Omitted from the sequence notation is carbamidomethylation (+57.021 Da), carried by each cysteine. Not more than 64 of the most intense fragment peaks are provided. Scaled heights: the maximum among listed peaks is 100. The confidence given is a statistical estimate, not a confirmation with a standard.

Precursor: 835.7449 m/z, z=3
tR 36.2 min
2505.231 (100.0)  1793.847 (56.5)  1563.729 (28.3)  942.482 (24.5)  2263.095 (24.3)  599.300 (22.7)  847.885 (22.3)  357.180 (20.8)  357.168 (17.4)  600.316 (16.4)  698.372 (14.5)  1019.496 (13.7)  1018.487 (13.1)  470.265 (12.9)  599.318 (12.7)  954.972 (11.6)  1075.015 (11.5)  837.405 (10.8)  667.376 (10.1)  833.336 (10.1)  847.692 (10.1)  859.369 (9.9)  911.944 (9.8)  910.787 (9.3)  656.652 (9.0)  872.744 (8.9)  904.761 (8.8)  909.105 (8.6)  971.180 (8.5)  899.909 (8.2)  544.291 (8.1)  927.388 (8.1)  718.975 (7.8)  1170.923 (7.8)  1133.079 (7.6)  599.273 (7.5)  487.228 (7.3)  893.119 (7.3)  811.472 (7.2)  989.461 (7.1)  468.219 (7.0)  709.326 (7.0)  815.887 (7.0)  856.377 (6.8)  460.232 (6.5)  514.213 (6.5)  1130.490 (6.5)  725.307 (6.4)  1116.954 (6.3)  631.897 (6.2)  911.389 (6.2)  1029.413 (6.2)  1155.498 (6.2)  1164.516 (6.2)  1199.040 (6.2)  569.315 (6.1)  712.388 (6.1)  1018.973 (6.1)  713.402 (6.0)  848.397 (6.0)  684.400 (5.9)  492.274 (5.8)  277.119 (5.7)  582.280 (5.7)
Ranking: {"IENLEIVMPAEDVPGGERPM(ox)HR": "80%", "IENLEIVM(ox)PAEDVPGGERPMHR": "10%"}
Positional isomers that this scan does not fully resolve.
Protein match: Xaa-pro aminopeptidase (CCNA_01593, A0A0H3C8H0)
Residues: 525-546
Protein's organism: Caulobacter vibrioides
Measured neutral mass: 2504.213 Da
Identified fragments for the leading candidate:
357.18,b3
470.27,b4
582.28,b5-NH3
599.30,b5
712.39,b6
815.89,y15-CH4SO++
847.89,y15++
942.48,b8
1018.49,y18++
1075.02,y19++
1563.73,y14
1793.85,b17
2263.10,y20

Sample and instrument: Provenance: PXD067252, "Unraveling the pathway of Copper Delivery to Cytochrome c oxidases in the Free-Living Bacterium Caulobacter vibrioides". The specimen is from Caulobacter vibrioides NA1000. Experimental condition: strain: NA1000; material: whole cells. enzyme=trypsin. MS/MS acquired on timsTOF Pro.